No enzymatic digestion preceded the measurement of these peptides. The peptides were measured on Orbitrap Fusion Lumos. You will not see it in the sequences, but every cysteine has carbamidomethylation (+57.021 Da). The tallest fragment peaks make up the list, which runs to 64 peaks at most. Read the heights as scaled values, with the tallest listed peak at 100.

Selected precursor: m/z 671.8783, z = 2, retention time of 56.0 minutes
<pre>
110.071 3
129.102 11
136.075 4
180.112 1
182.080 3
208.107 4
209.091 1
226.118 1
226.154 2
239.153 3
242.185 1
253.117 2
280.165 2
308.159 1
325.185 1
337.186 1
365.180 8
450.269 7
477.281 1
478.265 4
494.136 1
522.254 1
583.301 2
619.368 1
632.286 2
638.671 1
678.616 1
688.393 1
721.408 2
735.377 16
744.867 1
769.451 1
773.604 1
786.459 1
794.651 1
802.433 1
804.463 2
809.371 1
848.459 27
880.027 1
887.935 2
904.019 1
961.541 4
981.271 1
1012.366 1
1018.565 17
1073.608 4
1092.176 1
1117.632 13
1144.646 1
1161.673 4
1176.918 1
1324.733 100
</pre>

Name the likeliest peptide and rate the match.
QPVGILGRPATAY 99%

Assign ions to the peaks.
  136.075 immonium Y
  182.080 y1+
  208.107 b2-H2O+
  209.091 b2-NH3+
  226.118 b2+
  253.117 y2+
  308.159 b3-NH3+
  325.185 b3+
  365.180 b4-NH3+
  477.281 b5-H2O+
  478.265 b5-NH3+
  522.254 y5+
  735.377 y7+
  804.463 b8-NH3+
  848.459 y8+
  961.541 y9+
  1018.565 y10+
  1073.608 b11-NH3+
  1117.632 y11+
  1144.646 b12-NH3+
  1161.673 b12+

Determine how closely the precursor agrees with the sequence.
The computed m/z is 671.8775; the error is therefore +1.2 ppm.

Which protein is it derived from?
Kinesin-associated protein 3 (KIFAP3, Q92845, Homo sapiens), residues 766 to 778.